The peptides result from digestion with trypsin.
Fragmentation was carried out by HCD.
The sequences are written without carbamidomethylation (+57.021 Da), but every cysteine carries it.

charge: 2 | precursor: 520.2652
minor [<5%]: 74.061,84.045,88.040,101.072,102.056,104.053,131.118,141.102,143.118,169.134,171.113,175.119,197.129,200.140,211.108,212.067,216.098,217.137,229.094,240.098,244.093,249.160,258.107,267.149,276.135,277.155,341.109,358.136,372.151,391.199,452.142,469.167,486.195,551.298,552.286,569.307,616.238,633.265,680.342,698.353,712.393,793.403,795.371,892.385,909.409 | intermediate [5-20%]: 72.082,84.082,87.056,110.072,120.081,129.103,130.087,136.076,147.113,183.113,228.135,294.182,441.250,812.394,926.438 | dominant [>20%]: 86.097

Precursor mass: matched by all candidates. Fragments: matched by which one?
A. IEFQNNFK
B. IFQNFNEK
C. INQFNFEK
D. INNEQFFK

D

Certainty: 0.99
Fragment matches: 84.05 [imm(E-18)], 84.08 [imm(K-17)], 86.10 [imm(L/I)], 87.06 [imm(N)], 101.07 [imm(Q)], 102.06 [imm(E)], 120.08 [imm(F)], 129.10 [y(1)-18], 130.09 [y(1)-17], 147.11 [y(1)], 200.14 [a(2)], 211.11 [b(2)-17], 216.10 [int. NE-28], 228.14 [b(2)], 229.09 [int. NN], 240.10 [int. EQ-18], 244.09 [int. NE], 258.11 [int. EQ], 276.14 [int. QF], 277.16 [y(2)-17], 294.18 [y(2)], 358.14 [int. NNE], 372.15 [int. NEQ], 441.25 [y(3)], 486.20 [int. NNEQ], 551.30 [y(4)-18], 552.29 [y(4)-17], 569.31 [y(4)], 680.34 [y(5)-18], 698.35 [y(5)], 795.37 [y(6)-17], 812.39 [y(6)], 909.41 [y(7)-17], 926.44 [y(7)]